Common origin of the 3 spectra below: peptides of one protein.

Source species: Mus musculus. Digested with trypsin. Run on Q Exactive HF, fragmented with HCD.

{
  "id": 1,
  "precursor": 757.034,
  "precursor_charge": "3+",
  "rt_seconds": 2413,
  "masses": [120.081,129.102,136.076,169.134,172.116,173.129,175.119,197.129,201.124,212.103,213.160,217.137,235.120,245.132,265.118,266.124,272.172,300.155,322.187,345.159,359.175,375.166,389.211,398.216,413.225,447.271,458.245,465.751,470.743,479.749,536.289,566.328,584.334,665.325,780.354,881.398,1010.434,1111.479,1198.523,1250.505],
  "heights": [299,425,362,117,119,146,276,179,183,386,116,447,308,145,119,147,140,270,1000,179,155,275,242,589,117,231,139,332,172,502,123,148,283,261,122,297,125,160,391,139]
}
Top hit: HPVIHPNYLSTETDVEDFR
ID confidence: 0.99
Fragment ions: {"175.119": "y1", "322.187": "y2", "665.325": "y5", "780.354": "y6", "881.398": "y7", "1010.434": "y8", "1111.479": "y9", "1198.523": "y10", "235.120": "b2", "447.271": "b4", "584.334": "b5", "398.216": "b7^2", "479.749": "b8^2", "536.289": "b9^2", "389.211": "b7-H2O^2", "470.743": "b8-H2O^2", "169.134": "int PV-CO", "173.129": "int LS-CO", "197.129": "int PV", "201.124": "int LS", "212.103": "int PN", "213.160": "int VI", "375.166": "int PNY", "120.081": "F immonium", "136.076": "Y immonium"}

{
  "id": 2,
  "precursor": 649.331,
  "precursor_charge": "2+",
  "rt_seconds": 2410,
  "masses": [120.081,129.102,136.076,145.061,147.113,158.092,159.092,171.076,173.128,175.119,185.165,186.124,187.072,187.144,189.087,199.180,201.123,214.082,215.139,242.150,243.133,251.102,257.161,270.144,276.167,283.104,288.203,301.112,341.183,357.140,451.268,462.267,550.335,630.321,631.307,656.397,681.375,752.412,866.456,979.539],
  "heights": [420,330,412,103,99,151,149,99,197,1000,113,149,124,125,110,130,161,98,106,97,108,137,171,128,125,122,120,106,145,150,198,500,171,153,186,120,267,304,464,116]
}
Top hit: GSSSLNAMVYIR
ID confidence: 0.99
Fragment ions: {"175.119": "y1", "288.203": "y2", "451.268": "y3", "550.335": "y4", "681.375": "y5", "752.412": "y6", "866.456": "y7", "979.539": "y8", "145.061": "b2", "158.092": "y1-NH3", "214.082": "b3-H2O", "301.112": "b4-H2O", "173.128": "int SL-CO", "201.123": "int SL", "136.076": "Y immonium"}

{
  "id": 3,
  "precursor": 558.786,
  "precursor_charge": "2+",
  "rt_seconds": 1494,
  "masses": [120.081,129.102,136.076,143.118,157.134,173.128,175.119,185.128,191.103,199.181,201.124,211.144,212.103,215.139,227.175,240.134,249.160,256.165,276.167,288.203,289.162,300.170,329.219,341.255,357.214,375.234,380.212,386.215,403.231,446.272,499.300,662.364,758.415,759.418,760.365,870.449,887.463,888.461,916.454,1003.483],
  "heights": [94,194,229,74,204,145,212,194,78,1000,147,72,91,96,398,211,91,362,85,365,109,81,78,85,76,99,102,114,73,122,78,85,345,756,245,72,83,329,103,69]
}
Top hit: LSGVGNADDLR
ID confidence: 0.99
Fragment ions: {"175.119": "y1", "288.203": "y2", "403.231": "y3", "760.365": "y7", "916.454": "y9", "1003.483": "y10", "201.124": "b2", "357.214": "b4", "240.134": "b3-H2O", "173.128": "a2", "329.219": "a4"}

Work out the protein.
Choline dehydrogenase, mitochondrial (Chdh, Q8BJ64).

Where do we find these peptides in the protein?
GSSSLNAMVYIR (132-143), LSGVGNADDLR (309-319), HPVIHPNYLSTETDVEDFR (447-465).

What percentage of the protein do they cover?
Coverage 7% (42/596 residues).